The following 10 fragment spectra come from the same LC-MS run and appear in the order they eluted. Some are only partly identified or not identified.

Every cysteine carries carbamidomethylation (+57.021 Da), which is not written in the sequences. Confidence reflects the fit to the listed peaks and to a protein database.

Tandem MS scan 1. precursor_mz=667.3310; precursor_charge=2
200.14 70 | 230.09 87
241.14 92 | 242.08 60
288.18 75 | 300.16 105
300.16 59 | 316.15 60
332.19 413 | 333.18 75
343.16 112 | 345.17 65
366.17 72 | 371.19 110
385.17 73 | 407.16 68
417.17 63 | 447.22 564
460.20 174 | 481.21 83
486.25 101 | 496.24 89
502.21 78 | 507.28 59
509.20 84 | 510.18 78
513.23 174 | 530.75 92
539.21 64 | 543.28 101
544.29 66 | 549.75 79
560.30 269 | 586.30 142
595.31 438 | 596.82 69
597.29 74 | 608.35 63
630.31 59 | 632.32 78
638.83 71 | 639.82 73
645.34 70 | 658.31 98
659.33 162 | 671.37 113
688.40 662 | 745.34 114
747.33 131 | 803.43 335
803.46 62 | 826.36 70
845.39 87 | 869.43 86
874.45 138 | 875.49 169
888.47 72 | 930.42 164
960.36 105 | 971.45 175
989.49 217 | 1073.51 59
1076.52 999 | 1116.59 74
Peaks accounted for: no ion series assigned
Peptide call: no peptide assigned
Observed mass: 1332.647 Da

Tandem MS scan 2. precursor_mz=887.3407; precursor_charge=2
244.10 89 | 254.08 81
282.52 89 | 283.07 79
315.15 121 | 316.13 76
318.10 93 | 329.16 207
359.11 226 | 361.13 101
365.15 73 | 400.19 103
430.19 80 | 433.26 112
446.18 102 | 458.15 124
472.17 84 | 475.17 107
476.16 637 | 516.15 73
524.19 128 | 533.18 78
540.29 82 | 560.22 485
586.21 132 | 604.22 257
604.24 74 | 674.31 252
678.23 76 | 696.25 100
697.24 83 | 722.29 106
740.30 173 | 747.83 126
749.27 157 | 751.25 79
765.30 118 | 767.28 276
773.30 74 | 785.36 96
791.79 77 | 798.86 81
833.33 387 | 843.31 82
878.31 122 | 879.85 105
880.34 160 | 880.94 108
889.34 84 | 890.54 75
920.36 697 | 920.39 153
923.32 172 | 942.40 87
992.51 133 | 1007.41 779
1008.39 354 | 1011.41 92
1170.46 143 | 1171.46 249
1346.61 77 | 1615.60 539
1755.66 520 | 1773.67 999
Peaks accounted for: y3 (329.16) | y4 (400.19) | y5 (560.22) | y7 (833.33) | y8 (920.36) | y9 (1007.41) | y10 (1170.46) | y14 (1615.60) | b4 (361.13) | b5 (476.16) | b6 (604.22) | b7 (767.28) | y15-NH3 2+ (843.31) | b5-H2O (458.15) | b6-H2O (586.21) | b7-H2O (749.27) | b9-H2O (923.32) | precursor (1773.67)
Peptide call: ASSDDQYSSCLCAN(-17.03)GR - fair, 70%
Observed mass: 1772.667 Da

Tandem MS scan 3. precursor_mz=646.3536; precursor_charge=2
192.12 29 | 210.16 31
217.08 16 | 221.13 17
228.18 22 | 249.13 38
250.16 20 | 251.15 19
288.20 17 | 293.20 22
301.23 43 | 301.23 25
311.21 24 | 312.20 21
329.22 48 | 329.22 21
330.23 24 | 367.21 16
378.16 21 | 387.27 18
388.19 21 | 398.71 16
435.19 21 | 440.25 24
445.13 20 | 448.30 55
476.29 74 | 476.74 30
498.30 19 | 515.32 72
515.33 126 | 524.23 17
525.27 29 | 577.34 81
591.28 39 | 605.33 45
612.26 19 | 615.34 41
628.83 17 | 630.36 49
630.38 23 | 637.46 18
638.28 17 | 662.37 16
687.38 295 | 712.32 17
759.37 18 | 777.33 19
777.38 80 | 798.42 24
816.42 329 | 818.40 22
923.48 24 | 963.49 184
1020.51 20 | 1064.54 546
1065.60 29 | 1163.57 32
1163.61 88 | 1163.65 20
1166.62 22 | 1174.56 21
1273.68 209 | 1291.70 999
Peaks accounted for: y2 (288.20) | y3 (387.27) | y4 (515.33) | y5 (630.36) | y6 (687.38) | y7 (816.42) | y8 (963.49) | y9 (1064.54) | y10 (1163.61) | b3 (329.22) | b4 (476.29) | b5 (605.33) | b7 (777.38) | y4-NH3 (498.30) | y7-H2O (798.42) | b2-H2O (210.16) | b3-H2O (311.21) | b3-NH3 (312.20) | b7-H2O (759.37) | a3 (301.23) | a5 (577.34) | precursor (1291.70) | internal TFE (378.16) | internal TFEG (435.19)
Peptide call: KVTFEGDQVLR - firm, 99%
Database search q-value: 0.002
Observed mass: 1290.693 Da
Order not shown by the fragments: L10-R11

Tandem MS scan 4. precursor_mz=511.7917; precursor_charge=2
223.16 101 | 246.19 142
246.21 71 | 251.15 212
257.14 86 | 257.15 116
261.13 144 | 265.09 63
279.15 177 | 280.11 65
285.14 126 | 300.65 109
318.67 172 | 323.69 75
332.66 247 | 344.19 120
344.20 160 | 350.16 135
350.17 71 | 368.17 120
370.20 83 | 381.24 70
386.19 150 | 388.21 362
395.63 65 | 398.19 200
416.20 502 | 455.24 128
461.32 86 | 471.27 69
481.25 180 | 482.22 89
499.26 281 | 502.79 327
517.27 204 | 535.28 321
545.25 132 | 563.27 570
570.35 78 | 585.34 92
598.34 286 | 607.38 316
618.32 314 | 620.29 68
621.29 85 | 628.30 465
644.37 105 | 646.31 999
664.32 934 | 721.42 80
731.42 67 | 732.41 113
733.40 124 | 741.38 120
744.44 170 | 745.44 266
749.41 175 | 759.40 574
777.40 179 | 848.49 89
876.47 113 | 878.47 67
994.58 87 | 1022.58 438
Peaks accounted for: y5 (607.38) | y6 (744.44) | b2 (279.15) | b3 (416.20) | b4 (563.27) | b5 (664.32) | b5 2+ (332.66) | b6 (777.40) | b7 (876.47) | b2-H2O (261.13) | b3-H2O (398.19) | b5-H2O (646.31) | b6-H2O (759.40) | a2 (251.15) | a3 (388.21) | a4 (535.28) | a6 (749.41) | precursor-H2O 2+ (502.79) | precursor (1022.58)
Peptide call: (+27.99)-HLHFTLVK - fair, 75%
Observed mass: 1021.569 Da

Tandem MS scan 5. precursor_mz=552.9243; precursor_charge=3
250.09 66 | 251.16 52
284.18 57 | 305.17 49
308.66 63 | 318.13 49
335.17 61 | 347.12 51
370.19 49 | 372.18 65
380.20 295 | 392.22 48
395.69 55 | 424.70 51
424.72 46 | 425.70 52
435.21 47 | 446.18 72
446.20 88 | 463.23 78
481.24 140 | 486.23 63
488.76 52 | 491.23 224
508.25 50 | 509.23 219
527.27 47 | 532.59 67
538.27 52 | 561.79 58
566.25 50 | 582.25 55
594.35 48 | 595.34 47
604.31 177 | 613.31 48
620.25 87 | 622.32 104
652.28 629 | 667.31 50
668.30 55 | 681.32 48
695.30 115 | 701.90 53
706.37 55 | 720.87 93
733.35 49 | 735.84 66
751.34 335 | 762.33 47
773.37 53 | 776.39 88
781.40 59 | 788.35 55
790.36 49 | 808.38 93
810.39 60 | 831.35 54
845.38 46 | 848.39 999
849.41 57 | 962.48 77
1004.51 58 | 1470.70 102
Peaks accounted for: y4 (652.28) | y5 (751.34) | y6 (848.39) | y6 2+ (424.70) | y7 2+ (481.24) | b6 (695.30) | b7 (808.38) | b9 (1004.51) | y4-NH3 2+ (318.13) | y6-NH3 (831.35) | b7-H2O (790.36) | b7-H2O 2+ (395.69) | a6 (667.31) | internal EEI (372.18)
Peptide call: GEEIEHIPVWCMR as its M+1 isotope - fair, 75%
Observed mass: 1655.751 Da (M+1 peak)

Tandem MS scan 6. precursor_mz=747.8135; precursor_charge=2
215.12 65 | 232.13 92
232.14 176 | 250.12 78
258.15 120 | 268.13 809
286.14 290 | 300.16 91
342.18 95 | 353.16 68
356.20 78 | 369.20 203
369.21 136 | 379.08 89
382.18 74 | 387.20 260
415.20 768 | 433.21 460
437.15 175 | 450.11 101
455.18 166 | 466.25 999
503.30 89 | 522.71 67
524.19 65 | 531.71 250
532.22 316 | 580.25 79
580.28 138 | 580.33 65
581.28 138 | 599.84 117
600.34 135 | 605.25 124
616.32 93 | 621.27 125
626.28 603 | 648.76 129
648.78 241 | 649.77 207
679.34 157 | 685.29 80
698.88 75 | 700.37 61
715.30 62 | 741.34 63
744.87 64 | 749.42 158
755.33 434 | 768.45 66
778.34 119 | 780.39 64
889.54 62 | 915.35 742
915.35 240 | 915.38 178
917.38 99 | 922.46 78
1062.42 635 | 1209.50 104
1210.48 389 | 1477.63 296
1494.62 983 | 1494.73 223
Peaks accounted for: y2 (232.14) | y3 (369.20) | y4 (466.25) | y5 (626.28) | y6 (755.33) | y7 (915.35) | y8 (1062.42) | y8 2+ (531.71) | y9 (1209.50) | y9 2+ (605.25) | y10 2+ (648.76) | b3 (286.14) | b4 (433.21) | b5 (580.28) | y8-H2O 2+ (522.71) | b3-H2O (268.13) | b4-H2O (415.20) | a3 (258.15) | precursor (1494.62) | internal SFF (382.18) | internal FCE (437.15) | internal CEC (450.11) | internal FFC (455.18) | internal ECPH (524.19) | y8 2+ isotope (532.22)
Peptide call: (+27.99)-VASFFCECPHGR - good, 90%
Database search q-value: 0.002
Observed mass: 1493.612 Da
Order not shown by the fragments: V1-A2, G11-R12

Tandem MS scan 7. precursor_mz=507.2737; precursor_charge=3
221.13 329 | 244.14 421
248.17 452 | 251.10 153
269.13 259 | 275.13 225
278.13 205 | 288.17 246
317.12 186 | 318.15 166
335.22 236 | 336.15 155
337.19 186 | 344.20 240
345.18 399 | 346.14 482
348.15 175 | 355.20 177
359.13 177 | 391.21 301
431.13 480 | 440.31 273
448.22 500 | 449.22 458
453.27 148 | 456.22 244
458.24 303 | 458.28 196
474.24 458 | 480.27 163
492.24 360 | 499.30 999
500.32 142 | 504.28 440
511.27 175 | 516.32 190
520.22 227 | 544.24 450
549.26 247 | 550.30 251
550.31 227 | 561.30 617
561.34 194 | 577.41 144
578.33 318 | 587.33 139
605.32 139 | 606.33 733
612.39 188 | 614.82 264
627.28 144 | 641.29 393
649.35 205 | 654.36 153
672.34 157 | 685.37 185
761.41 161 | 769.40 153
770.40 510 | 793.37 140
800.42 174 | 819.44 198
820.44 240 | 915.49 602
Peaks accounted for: y3 (448.22) | y4 (561.30) | y6 (761.41) | y8 (915.49) | y8 2+ (458.24) | b3 (345.18) | b4 (492.24) | b5 (605.32) | y7-H2O (800.42) | b4-H2O (474.24) | b5-H2O (587.33) | internal PGVT (355.20) | internal PGVTLW (654.36)
Peptide call: KD(+14.02)SFIPGVTLWDK - fair, 70% or K(+14.02)DSFIPGVTLWDK - speculative, 20%
Same sequence; the site is what is uncertain.
Observed mass: 1518.799 Da

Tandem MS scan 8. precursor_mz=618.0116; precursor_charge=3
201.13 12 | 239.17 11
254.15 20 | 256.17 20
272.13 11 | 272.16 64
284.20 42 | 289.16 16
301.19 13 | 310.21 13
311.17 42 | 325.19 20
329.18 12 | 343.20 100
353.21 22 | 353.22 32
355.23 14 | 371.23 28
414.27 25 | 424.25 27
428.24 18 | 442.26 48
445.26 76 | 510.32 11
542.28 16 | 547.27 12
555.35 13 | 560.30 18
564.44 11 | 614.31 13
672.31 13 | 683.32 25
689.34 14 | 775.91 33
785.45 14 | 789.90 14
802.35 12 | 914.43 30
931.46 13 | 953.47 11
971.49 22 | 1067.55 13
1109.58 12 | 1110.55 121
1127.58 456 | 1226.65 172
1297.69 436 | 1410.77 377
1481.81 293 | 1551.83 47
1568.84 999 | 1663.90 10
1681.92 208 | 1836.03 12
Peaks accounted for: y2 (289.16) | y3 (445.26) | y10 (1226.65) | y11 (1297.69) | y12 (1410.77) | y13 (1481.81) | y14 (1568.84) | y15 (1681.92) | b3 (284.20) | b4 (371.23) | b5 (442.26) | b6 (555.35) | y2-NH3 (272.13) | y3-NH3 (428.24) | y4-H2O (542.28) | y14-H2O 2+ (775.91) | y15-H2O (1663.90) | b5-H2O (424.25) | a5 (414.27) | internal ISA (272.16) | internal PVL (310.21) | internal SALA (343.20)
Peptide call: GLISALAAPVLE(+14.02)E(+14.02)DRNR - tentative, 55% or GLISALAAPVLE(+14.02)ED(+14.02)RNR - speculative, 15% or GLISALAAPVLEE(+14.02)D(+14.02)RNR - speculative, 15%
Same sequence; the site is what is uncertain.
Observed mass: 1851.013 Da

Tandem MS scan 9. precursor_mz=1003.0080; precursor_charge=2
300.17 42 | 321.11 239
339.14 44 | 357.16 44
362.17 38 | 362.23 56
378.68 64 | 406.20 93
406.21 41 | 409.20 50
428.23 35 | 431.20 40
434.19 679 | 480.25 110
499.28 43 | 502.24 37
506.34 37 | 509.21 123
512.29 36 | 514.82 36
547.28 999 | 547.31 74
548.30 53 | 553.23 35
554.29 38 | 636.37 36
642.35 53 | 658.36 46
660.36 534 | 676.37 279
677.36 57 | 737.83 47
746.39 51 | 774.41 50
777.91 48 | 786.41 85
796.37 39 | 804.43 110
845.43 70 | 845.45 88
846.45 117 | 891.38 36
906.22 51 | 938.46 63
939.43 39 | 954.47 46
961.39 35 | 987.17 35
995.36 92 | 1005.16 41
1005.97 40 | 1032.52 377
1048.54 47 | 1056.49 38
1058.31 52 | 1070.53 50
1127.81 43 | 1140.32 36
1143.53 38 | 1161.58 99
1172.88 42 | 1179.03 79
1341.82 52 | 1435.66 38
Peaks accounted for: y4 (480.25) | y6 (676.37) | y7 (804.43) | y9 (1032.52) | y14 2+ (786.41) | b2 (321.11) | b3 (434.19) | b4 (547.28) | b5 (660.36) | b6 (774.41) | b7 (845.45) | y6-H2O (658.36) | y10-NH3 (1143.53) | y14-NH3 2+ (777.91) | b5-H2O (642.35) | a3 (406.20) | internal QPM (357.16)
Peptide call: (+27.99)-YELLINAQPMQPVADFK - good, 90%
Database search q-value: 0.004
Observed mass: 2004.001 Da
Order not shown by the fragments: Y1-E2, P9-M10, P12-V13, A14-K17

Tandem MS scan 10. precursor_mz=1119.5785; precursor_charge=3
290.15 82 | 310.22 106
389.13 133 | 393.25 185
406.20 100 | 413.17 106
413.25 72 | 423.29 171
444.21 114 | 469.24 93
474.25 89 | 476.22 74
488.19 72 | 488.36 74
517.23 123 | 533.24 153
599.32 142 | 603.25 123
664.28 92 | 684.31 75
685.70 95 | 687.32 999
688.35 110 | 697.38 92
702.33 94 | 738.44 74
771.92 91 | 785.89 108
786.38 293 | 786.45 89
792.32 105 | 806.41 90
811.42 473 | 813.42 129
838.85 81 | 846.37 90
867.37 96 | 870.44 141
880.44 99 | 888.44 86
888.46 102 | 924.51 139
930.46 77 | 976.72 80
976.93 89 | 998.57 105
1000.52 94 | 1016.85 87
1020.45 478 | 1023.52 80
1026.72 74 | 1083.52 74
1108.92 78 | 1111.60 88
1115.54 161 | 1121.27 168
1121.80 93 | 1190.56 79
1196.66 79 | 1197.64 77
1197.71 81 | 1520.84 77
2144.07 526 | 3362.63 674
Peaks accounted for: y2 (290.15) | y3 (476.22) | y5 (687.32) | y6 (786.38) | y8 (1000.52) | y10 (1196.66) | b5 (533.24) | b6 (664.28) | b7 (792.32) | y12-NH3 2+ (697.38) | internal SEGD (389.13)
Peptide call: SGTTWMQEIVP(+15.99)LVVSEGDLTPVLTVPNWDR as its M+1 isotope - tentative, 60% or SGTTWMQEIVPLVVSEGDLTP(+15.99)VLTVPNWDR as its M+1 isotope - speculative, 10%
Same sequence; the site is what is uncertain.
Observed mass: 3355.714 Da (M+1 peak)

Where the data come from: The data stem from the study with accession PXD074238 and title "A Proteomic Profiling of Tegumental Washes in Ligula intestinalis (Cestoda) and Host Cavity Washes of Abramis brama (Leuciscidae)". Digestion: trypsin. Instrument for these spectra: timsTOF Pro.